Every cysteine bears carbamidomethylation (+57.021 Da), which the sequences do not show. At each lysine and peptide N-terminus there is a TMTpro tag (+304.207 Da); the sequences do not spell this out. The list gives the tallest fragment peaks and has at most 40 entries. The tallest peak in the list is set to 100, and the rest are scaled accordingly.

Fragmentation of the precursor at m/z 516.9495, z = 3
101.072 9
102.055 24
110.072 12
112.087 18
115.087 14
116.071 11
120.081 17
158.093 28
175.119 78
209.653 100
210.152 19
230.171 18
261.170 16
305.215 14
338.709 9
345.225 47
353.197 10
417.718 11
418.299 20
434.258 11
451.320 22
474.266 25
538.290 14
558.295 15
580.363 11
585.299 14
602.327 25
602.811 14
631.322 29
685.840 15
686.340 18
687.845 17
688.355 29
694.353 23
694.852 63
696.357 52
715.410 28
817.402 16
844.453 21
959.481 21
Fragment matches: 101.072 immonium Q, 102.055 immonium E, 112.087 immonium R-NH3, 158.093 y1-NH3, 175.119 y1, 305.215 intact tag, 345.225 y3, 353.197 b3²⁺, 417.718 b4²⁺, 434.258 b1, 474.266 y4, 538.290 b6²⁺, 558.295 y9²⁺, 585.299 y5-NH3, 602.327 y5, 602.811 b7²⁺, 631.322 b8²⁺, 688.355 b3-NH3, 715.410 y6, 817.402 b4-NH3, 844.453 y7, 959.481 y8
Sequences that fit: {"ERDELQEGLR": 0.99}
Modified residues: only the fixed ones
Formula: C58[13C]7H110N18[15N]2O23
Calculated monoisotopic mass: 1547.8228 Da
Matched intensity: 52%
Bond coverage: 9 of 9
Protein match: Rab GTPase-binding effector protein 2 (RABEP2, Q9H5N1)
Species: Homo sapiens

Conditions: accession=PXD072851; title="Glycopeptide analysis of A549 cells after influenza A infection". Experimental condition: organism: Homo sapiens; influenza A virus; strain: A549; material: cells; fraction: F14. The digesting enzyme was trypsin. Precursor fragmentation: HCD.